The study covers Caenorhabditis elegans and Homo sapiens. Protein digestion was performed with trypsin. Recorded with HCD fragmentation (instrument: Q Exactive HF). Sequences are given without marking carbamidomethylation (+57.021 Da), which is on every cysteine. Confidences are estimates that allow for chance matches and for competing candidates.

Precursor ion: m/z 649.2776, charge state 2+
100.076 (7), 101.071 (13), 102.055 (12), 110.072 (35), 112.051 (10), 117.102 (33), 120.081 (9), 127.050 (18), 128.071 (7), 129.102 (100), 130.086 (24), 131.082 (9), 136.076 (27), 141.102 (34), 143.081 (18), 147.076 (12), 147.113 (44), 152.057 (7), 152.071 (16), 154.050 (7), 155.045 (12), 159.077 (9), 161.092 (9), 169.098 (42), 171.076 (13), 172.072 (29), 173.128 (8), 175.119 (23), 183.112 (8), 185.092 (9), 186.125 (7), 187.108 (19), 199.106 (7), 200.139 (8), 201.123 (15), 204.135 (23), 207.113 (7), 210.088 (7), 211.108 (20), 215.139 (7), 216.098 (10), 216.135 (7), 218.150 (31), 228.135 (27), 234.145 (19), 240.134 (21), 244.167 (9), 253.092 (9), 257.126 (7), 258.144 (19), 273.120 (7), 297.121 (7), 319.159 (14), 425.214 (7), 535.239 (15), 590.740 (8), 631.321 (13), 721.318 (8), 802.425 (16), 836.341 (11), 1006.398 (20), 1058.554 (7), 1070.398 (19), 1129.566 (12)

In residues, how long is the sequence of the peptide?
Number of residues: 11.

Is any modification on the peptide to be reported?
Yes. To be listed: oxidation on M4.

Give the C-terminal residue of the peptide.
Residue: lysine (K).

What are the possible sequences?
1. VQSM[Oxidation]DWSEDGK (0.90)

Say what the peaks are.
imm(Q) = 101.071, imm(E) = 102.055, y1-H2O = 129.102, y1-NH3 = 130.086, y1 = 147.113, y2-H2O = 186.125, y2-NH3 = 187.108, a2 = 200.139, y2 = 204.135, b2-NH3 = 211.108, b2 = 228.135, y3 = 319.159, y5 = 535.239, y10-H2O 2+ = 590.740, y6 = 721.318, y7 = 836.341, y9 = 1070.398